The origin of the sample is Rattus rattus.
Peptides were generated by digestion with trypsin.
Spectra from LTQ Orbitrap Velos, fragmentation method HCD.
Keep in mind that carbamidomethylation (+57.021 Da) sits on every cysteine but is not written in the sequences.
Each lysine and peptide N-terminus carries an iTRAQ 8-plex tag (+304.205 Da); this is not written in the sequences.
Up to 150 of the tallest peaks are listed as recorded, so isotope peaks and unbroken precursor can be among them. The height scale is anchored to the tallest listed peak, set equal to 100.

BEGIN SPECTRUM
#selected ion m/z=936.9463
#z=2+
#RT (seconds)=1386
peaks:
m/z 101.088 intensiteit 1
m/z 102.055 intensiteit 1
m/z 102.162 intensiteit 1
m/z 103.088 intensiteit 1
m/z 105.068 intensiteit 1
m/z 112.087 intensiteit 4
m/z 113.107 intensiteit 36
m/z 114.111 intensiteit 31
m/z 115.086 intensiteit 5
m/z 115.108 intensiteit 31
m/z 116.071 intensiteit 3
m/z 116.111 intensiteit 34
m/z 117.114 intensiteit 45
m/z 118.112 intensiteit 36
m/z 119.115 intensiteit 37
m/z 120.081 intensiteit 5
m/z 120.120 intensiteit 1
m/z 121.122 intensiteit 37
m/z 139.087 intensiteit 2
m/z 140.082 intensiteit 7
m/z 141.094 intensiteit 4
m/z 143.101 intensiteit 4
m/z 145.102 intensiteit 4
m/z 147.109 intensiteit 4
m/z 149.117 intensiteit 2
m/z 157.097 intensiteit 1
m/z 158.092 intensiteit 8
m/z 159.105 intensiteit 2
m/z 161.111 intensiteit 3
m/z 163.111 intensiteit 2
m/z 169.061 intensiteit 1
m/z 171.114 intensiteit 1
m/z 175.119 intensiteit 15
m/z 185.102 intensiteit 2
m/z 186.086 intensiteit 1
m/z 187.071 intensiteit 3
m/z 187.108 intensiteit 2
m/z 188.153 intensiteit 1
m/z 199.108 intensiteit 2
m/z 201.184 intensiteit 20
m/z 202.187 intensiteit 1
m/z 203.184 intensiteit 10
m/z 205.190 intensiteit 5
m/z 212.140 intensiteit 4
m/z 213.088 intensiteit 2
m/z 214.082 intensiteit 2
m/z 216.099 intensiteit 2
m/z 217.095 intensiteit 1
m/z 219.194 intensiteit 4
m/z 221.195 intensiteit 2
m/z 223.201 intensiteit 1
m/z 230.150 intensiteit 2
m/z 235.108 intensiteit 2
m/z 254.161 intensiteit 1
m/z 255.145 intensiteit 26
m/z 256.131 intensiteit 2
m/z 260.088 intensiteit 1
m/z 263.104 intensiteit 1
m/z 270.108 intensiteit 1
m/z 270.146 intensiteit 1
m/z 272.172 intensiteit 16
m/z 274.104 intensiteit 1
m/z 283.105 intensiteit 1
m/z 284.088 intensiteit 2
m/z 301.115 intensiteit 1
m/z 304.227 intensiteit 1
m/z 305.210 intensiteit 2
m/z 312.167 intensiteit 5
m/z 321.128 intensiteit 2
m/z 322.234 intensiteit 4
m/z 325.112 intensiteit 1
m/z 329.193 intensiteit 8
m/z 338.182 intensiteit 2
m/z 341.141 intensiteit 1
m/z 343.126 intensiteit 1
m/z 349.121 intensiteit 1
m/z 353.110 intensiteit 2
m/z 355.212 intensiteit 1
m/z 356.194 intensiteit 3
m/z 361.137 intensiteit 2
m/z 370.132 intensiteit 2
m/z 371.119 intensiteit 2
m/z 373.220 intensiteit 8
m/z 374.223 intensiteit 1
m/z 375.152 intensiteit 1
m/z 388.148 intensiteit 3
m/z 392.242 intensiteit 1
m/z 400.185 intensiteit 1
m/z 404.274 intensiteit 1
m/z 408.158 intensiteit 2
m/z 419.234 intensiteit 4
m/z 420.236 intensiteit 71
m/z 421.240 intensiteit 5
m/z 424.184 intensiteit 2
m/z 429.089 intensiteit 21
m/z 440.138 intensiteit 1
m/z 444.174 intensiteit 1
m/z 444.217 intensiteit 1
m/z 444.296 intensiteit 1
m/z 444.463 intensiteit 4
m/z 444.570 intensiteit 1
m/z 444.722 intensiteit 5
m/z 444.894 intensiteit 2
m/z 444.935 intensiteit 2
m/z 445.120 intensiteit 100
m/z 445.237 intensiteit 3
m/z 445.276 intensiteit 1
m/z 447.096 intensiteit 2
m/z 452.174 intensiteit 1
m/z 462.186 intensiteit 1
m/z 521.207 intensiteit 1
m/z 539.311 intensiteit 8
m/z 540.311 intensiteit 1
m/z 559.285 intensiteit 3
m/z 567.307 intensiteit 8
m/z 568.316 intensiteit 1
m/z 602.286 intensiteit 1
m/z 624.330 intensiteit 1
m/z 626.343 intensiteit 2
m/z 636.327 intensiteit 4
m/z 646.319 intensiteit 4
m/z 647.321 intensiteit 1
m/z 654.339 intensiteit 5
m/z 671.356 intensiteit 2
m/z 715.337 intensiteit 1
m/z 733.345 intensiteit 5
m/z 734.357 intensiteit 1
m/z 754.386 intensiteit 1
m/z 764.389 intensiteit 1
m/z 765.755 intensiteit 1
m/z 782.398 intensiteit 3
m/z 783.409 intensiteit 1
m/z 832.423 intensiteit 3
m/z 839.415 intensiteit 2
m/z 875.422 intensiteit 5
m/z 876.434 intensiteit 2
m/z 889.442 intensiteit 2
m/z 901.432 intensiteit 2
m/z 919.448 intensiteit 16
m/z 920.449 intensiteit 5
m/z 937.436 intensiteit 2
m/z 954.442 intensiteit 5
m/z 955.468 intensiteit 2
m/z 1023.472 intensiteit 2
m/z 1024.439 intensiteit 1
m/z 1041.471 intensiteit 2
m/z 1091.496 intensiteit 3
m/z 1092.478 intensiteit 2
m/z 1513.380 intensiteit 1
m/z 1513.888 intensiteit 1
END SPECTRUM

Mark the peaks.
y1 = 175.119 | y2 = 272.172 | y3 = 373.220 | y5 = 559.285 | y6 = 646.319 | y7 = 733.345 | y8 = 832.423 | y9 = 919.448 | y11 = 1091.496 | b1 = 420.236 | b2 = 567.307 | b3 = 654.339 | b4 = 782.398 | b5 = 839.415 | b6 = 954.442 | b7 = 1041.471 | y1-NH3 = 158.092 | y2-H2O = 254.161 | y2-NH3 = 255.145 | y3-H2O = 355.212 | y3-NH3 = 356.194 | y7-H2O = 715.337 | y9-H2O = 901.432 | b3-H2O = 636.327 | b4-H2O = 764.389 | b7-H2O = 1023.472 | b7-NH3 = 1024.439 | a1 = 392.242 | a2 = 539.311 | a3 = 626.343 | int(GE-H2O) = 169.061 | int(TP-CO) = 171.114 | int(QG) = 186.086 | int(GE) = 187.071 | int(SV) = 187.108 | int(TP) = 199.108 | int(SQ) = 216.099 | int(FS-H2O) = 217.095 | int(FS) = 235.108 | int(GDS) = 260.088 | int(SGE) = 274.104 | int(QGD) = 301.115 | int(SSGE) = 361.137 | int(SGET) = 375.152 | int(SQGD) = 388.148 | E immonium = 102.055 | R-NH3 immonium = 112.087 | cleaved tag = 305.210 | tag reporter = 113.107 | tag reporter = 114.111 | tag reporter = 115.108 | tag reporter = 116.111 | tag reporter = 117.114 | tag reporter = 118.112 | tag reporter = 119.115 | tag reporter = 120.120 | tag reporter = 121.122 | y3 M+1 = 374.223 | b1 M+1 = 421.240 | a2 M+1 = 540.311 | b2 M+1 = 568.316 | y6 M+1 = 647.321 | y7 M+1 = 734.357 | b4 M+1 = 783.409 | y9 M+1 = 920.449

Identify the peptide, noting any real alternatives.
DFSQGDSVSSGETPR (secure)

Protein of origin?
RNA polymerase II-associated protein 3 (Rpap3, Q68FQ7, Rattus norvegicus), residues 472 to 486; number of other genes with the same peptide: 1.